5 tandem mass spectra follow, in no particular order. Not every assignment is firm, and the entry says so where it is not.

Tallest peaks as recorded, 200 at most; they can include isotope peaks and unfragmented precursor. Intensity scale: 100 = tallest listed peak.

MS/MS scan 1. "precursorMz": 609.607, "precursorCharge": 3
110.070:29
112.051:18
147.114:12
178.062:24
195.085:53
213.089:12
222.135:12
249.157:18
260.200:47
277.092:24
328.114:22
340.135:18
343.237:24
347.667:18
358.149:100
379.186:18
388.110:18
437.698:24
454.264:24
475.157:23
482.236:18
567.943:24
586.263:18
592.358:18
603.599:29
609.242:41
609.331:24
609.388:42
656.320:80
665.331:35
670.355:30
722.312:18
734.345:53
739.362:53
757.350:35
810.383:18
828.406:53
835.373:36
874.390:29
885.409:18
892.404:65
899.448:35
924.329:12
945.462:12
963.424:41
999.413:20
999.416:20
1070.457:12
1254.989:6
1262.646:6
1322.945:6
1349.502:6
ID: GHYLNATAGTC[+57.0215]EEM[+31.9898]IK
ID confidence: 0.45
Other candidates: GHYLNATAGTC[+57.0215]EEM[+31.9898]LK, 0.45
Ions assigned for the first candidate: 110.070 = immonium H, 147.114 = y1, 195.085 = b2, 260.200 = y2, 340.135 = b3-H2O, 358.149 = b3, 379.186 = b7++, 586.263 = y10++, 603.599 = prec-H2O+++, 656.320 = b6, 739.362 = b7-H2O, 757.350 = b7, 810.383 = b8-H2O, 828.406 = b8, 885.409 = b9, 999.413 = y8, 1070.457 = y9

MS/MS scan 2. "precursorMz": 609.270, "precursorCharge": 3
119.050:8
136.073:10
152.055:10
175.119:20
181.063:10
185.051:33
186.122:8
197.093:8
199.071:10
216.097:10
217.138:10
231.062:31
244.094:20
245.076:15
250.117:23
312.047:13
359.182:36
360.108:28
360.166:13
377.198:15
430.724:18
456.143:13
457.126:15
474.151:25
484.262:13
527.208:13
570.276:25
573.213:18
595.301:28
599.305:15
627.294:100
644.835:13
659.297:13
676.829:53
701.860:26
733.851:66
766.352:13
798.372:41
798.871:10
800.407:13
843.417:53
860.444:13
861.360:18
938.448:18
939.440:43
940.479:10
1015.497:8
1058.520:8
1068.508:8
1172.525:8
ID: DDENVNSQPFM[+15.9949]RW[+15.9949]R
ID confidence: 0.70
Ions assigned: 175.119 = y1, 216.097 = int SQ, 231.062 = b2, 244.094 = int EN, 245.076 = int DE, 359.182 = y2-H2O, 360.108 = b3, 360.166 = y2-NH3, 377.198 = y2, 456.143 = b4-H2O, 457.126 = b4-NH3, 474.151 = b4, 570.276 = y8++, 573.213 = b5, 595.301 = y9-CH4SO++, 627.294 = y9++, 644.835 = y10-CH4SO++, 676.829 = y10++, 733.851 = y11++, 798.372 = y12++, 798.871 = y12++ 13C

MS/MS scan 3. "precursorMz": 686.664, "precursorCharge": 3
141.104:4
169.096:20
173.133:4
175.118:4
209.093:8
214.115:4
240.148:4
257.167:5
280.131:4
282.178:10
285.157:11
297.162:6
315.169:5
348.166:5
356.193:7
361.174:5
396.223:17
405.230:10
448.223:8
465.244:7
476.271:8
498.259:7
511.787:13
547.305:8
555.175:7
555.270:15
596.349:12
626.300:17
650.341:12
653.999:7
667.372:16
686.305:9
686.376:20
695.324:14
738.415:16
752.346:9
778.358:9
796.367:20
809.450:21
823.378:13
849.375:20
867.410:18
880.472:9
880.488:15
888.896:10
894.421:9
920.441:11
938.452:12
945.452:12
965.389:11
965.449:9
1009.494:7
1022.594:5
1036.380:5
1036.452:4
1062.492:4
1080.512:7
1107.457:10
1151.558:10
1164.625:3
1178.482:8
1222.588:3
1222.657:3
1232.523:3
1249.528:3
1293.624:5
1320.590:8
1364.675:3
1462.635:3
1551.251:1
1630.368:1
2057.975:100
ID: PAINSIAAAAAAAATS[+79.9663]AGHADR
ID confidence: 0.98
Ions assigned: 141.104 = a2, 169.096 = b2, 175.118 = y1, 282.178 = b3, 285.157 = int AAAA, 348.166 = y7-H3PO4++, 396.223 = b4, 465.244 = b5-H2O, 555.270 = y5, 596.349 = b6, 626.300 = y6, 650.341 = b7-NH3, 653.999 = prec-H3PO4+++, 667.372 = b7, 695.324 = y7-H3PO4, 738.415 = b8, 796.367 = y8-H3PO4, 809.450 = b9, 823.378 = y18-NH3++, 867.410 = y9-H3PO4, 880.488 = b10, 888.896 = y19++, 938.452 = y10-H3PO4, 945.452 = y20++, 965.389 = y9, 1009.494 = y11-H3PO4, 1080.512 = y12-H3PO4, 1107.457 = y11, 1151.558 = y13-H3PO4, 1164.625 = b14, 1178.482 = y12, 1222.588 = y14-H3PO4, 1232.523 = y13-NH3, 1249.528 = y13, 1293.624 = y15-H3PO4, 1320.590 = y14, 1364.675 = y16-H3PO4, 1462.635 = y16, 2057.975 = prec

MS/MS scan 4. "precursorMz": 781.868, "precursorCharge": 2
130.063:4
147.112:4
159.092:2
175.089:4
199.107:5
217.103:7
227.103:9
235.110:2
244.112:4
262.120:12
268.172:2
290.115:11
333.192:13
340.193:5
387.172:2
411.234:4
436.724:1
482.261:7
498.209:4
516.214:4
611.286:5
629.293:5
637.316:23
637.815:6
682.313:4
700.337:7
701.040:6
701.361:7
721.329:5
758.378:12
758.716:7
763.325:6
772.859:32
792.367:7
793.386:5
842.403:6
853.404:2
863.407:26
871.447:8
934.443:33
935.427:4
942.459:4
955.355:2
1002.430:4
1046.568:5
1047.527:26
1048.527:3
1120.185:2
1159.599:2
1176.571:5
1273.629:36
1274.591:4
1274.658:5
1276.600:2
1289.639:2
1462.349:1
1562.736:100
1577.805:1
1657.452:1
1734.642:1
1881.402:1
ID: W[+15.9949]SPELAAAC[+57.0215]EVWK
ID confidence: 0.70
Ions assigned: 147.112 = y1, 159.092 = immonium W, 175.089 = a1, 199.107 = int PE-CO, 227.103 = int PE, 262.120 = a2, 290.115 = b2, 333.192 = y2, 387.172 = b3, 482.261 = int PELAA, 516.214 = b4, 611.286 = b5-H2O, 629.293 = b5, 637.316 = y11++, 637.815 = y11++ 13C, 682.313 = b6-H2O, 700.337 = b6, 721.329 = y5, 772.859 = prec-H2O++, 792.367 = y6, 842.403 = b8, 863.407 = y7, 934.443 = y8, 1002.430 = b9, 1047.527 = y9, 1048.527 = y9 13C, 1176.571 = y10, 1273.629 = y11, 1562.736 = prec

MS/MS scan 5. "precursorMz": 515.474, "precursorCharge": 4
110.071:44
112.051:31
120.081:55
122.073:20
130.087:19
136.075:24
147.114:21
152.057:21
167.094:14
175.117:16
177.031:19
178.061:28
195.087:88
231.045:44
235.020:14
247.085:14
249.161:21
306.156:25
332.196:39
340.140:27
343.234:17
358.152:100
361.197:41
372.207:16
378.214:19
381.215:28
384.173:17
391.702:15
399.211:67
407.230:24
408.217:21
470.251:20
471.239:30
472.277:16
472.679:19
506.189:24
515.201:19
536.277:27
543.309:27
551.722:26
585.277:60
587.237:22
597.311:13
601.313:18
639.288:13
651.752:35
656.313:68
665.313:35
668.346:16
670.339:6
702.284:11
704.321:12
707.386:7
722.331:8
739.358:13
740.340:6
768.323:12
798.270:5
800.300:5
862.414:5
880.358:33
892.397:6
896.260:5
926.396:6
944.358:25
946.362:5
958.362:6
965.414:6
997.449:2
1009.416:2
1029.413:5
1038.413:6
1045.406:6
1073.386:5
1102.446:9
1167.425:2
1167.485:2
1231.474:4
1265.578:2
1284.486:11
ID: GHYLNATAGTC[+305.0682]EEM[+15.9949]IK
ID confidence: 0.40
Other candidates: GHYLNATAGTC[+305.0682]EEM[+15.9949]LK, 0.40
Ions assigned for the first candidate: 110.071 = immonium H, 130.087 = y1-NH3, 136.075 = immonium Y, 147.114 = y1, 167.094 = a2, 195.087 = b2, 340.140 = b3-H2O, 343.234 = y3-CH4SO, 358.152 = b3, 407.230 = y3, 471.239 = b4, 472.277 = y4-CH4SO, 536.277 = y4, 585.277 = b5, 639.288 = b6-NH3, 651.752 = y9++, 656.313 = b6, 665.313 = y5, 702.284 = y10++, 739.358 = b7-H2O, 740.340 = b7-NH3, 1073.386 = y6, 1231.474 = y8, 1284.486 = y9-H2O

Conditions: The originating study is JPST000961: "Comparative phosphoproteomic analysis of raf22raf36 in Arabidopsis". Taxonomy: Arabidopsis thaliana. enzyme=trypsin. Instrument used: TripleTOF 5600.